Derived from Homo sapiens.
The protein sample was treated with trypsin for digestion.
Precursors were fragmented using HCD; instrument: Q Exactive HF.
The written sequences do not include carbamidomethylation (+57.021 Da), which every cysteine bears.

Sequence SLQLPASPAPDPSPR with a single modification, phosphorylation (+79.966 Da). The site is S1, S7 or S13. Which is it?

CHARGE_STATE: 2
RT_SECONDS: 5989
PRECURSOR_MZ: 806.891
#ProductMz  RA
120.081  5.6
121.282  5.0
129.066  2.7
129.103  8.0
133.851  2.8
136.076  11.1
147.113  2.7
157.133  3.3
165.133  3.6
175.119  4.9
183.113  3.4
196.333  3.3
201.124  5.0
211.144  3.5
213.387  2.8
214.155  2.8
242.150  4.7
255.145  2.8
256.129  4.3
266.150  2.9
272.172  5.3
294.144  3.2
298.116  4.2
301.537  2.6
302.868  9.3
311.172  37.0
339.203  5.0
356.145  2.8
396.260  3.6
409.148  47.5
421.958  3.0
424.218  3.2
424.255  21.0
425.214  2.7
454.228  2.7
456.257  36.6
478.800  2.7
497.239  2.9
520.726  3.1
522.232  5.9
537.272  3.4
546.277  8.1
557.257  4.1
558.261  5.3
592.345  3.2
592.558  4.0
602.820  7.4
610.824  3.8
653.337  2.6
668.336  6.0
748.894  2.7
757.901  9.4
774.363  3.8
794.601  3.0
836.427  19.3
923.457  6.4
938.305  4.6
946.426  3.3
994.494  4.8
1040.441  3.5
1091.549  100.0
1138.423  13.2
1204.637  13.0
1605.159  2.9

It sits on S1: S[Phospho]LQLPASPAPDPSPR. S1 accounts for b3 at 409.148, y11 at 1091.549 and y12 at 1204.637, which S7 cannot do. It is S1, and not S13, that fits b3 at 409.148, y4 at 456.257 and y11 at 1091.549.

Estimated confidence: high, 99%
Labelled peaks:
175.119	y1
183.113	b2-98
211.144	int LP
214.155	int LQ-28
242.150	int LQ
255.145	y2-17
256.129	int PAS
266.150	int PAP
272.172	y2
311.172	b3-98
339.203	int QLP
409.148	b3
424.218	int PASPA
424.255	b4-98
456.257	y4
522.232	b4
537.272	y11-18^2+
546.277	y11^2+
592.345	b6-98
602.820	y12^2+
668.336	y6
757.901	prec-98^2+
836.427	y8
923.457	y9
994.494	y10
1091.549	y11
1204.637	y12